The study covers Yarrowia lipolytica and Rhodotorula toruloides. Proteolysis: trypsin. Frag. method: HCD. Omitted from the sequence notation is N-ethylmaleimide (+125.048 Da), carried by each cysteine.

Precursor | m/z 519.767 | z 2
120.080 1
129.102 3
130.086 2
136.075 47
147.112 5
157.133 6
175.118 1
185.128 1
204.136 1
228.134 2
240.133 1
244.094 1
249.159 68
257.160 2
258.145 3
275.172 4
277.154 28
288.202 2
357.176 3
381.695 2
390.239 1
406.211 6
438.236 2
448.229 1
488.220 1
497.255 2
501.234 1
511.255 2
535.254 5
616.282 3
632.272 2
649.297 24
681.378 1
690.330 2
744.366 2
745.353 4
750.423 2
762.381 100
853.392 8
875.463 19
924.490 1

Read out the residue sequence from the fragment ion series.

Precursor m/z = 519.767, charge = 2+, neutral mass = 1037.519 Da.

y fragments, read from the C-terminus, starting with one water and one proton (19.018):
y1 147.112: +128.094 = K
y2 275.172: +128.060 = Q
y3 406.211: +131.039 = M
y4 535.254: +129.043 = E
y5 649.297: +114.043 = N
y6 762.381: +113.084 = L/I
y7 875.463: +113.082 = L/I
Gap from the last y ion to MH+: 163.06 = Y

b series from the N-terminal end, starting value H+ (1.007):
b2 277.154: +276.147 = a gap, perhaps L/I + Y
b3 390.239: +113.085 = L/I

With a calculated mass of 1037.522 Da, YLLNEMQK is the matched peptide. The steps do not tell L from I, so the letters chosen there are not shown by the ladders.

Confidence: secure
Ion assignments: y6 762.381, a2 249.159, imm Y 136.075, b2 277.154, y5 649.297, y7 875.463, y3 406.211, y4 535.254, y1 147.112, y2 275.172, y6-NH3 745.353, int LNE 357.176, y2-NH3 258.145, y1-H2O 129.102, y6++ 381.695, prec-NH3++ 511.255, int LN 228.134, y7++ 438.236, y5-NH3 632.272, y1-NH3 130.086, y2-H2O 257.160, y6-H2O 744.366, int LNEM 488.220, b3 390.239, int NE 244.094